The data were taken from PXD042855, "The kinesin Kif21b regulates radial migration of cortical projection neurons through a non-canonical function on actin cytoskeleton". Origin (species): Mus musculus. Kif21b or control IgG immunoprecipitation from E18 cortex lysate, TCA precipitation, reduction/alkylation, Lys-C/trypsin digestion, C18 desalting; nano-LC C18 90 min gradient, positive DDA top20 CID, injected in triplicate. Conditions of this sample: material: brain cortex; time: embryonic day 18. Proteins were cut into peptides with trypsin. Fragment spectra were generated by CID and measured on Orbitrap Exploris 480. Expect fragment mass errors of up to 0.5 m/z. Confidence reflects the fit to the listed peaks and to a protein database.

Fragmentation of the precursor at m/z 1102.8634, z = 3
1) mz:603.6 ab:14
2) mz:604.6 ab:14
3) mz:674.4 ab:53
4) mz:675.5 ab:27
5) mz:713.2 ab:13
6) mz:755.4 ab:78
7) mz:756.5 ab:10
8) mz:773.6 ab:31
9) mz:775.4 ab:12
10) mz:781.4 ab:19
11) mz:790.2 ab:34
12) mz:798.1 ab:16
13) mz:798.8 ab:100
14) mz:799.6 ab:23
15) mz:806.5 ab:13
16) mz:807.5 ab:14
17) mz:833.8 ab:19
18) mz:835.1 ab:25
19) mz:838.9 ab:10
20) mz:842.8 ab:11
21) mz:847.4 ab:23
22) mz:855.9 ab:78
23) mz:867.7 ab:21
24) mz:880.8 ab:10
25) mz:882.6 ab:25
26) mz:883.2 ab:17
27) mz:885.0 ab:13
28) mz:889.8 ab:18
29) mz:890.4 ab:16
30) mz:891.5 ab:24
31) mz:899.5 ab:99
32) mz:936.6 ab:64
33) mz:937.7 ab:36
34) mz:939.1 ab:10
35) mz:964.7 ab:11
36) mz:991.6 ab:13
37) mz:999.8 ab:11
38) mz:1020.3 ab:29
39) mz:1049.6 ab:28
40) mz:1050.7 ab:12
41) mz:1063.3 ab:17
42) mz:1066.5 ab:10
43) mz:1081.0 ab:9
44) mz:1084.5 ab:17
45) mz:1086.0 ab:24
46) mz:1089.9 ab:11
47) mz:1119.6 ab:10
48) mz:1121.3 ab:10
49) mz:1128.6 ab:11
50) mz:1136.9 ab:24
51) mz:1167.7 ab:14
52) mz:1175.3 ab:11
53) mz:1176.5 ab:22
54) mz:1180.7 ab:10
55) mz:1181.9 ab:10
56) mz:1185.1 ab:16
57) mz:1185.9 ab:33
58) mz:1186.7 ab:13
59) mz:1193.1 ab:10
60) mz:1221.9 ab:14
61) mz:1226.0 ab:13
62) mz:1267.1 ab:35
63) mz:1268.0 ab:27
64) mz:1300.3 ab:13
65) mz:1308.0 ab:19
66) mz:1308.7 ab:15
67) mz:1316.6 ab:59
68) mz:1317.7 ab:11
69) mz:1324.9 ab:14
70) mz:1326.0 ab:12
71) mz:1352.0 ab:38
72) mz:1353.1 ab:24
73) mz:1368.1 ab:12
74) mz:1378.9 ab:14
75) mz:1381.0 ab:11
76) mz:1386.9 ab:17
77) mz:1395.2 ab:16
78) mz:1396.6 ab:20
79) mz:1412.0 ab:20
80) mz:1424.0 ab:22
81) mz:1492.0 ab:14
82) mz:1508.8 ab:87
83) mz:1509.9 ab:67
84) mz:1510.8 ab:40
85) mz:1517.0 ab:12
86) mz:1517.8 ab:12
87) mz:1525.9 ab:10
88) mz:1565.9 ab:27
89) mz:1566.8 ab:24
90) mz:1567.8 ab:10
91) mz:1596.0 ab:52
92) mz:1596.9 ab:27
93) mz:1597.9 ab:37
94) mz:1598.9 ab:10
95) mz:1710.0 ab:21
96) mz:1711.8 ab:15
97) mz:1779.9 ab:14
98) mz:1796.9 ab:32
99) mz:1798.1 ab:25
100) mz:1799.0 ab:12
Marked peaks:
  603.6 y6
  674.4 y7
  675.5 y7 13C
  773.6 y8
  798.8 y16++
  855.9 b16++
  890.4 y18++ or b17-H2O++
  899.5 b17++
  936.6 y9
  937.7 y9 13C
  991.6 b19++
  1049.6 y10
  1050.7 y10 13C
  1086.0 y21++
  1180.7 y11
  1185.9 b23++
  1267.1 b24++
  1316.6 b25++
  1324.9 y13
  1326.0 y13 13C
  1352.0 b26++
  1368.1 y26++
  1508.8 y15
  1509.9 y15 13C
  1517.0 b30++
  1596.0 y16
  1596.9 y16 13C
  1597.9 b15
  1598.9 b15 13C
  1779.9 y18
Candidate sequences:
1) AITSAQGEHQINQ(+0.98)M(+15.99)ALSPSGSMLYVASGNAVR as its M+1 isotope (probable, 85%)
Mods: deamidation on Q13 and oxidation on M14; Share of listed intensity explained: 47%; Backbone bonds with an ion: 14 of 31; Observed mass: 3305.568 Da (M+1 peak); Order taken from the database: A1-Q6, G7-I11, N12-M14, P18-S19, G20-S21, S27-A30, V31-R32